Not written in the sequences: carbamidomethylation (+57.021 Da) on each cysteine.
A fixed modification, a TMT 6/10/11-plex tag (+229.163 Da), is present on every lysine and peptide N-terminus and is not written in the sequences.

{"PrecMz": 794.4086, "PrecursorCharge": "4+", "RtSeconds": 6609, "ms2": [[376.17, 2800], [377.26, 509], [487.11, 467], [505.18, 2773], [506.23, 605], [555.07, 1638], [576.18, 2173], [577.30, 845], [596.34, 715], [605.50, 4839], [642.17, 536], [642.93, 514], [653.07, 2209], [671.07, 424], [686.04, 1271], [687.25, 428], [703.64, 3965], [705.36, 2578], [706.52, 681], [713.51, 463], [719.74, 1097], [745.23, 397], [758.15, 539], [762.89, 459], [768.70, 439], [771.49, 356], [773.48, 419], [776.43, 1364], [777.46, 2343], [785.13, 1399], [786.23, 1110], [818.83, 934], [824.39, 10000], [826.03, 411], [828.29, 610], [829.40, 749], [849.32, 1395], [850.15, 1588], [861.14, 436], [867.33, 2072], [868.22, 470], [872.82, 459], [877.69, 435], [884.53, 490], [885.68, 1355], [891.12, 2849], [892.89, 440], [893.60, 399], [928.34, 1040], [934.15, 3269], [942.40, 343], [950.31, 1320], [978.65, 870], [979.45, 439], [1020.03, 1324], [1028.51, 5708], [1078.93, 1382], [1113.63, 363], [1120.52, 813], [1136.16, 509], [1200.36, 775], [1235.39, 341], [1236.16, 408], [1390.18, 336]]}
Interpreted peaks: 376.17 -> y1 | 505.18 -> y2 | 576.18 -> y3 | 705.36 -> y4 | 776.43 -> y5 | 1120.52 -> y8 | 885.68 -> y14++ | 555.07 -> b8++ | 605.50 -> b9++ | 703.64 -> b11++ | 785.13 -> b12++ | 849.32 -> b13++ | 892.89 -> b14++ | 950.31 -> b15++ | 978.65 -> b16++ | 1028.51 -> b17++ | 1078.93 -> b18++ | 1136.16 -> b19++ | 377.26 -> y1 13C | 506.23 -> y2 13C | 577.30 -> y3 13C | 706.52 -> y4 13C
ID: AIALCHNVTPVYESNGVTDQAEAEK - firm
Modifications: only the fixed ones
Formula: C131[13C]8H222N34[15N]2O46S
Precursor error: -0.5 ppm
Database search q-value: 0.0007
Measured neutral mass: 3173.605 Da

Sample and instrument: The study covers Homo sapiens and Mus musculus. Sample conditions: material: hippocampus; tmt channels: Ubqln2 knockout and wild type littermates mixed; method: TMT10-plex SPS-MS3, Orbitrap Fusion; fraction: 4. The protein sample was treated with trypsin for digestion. The spectra were recorded with CID fragmentation. Low-resolution MS/MS; allow 0.5 m/z on fragment masses.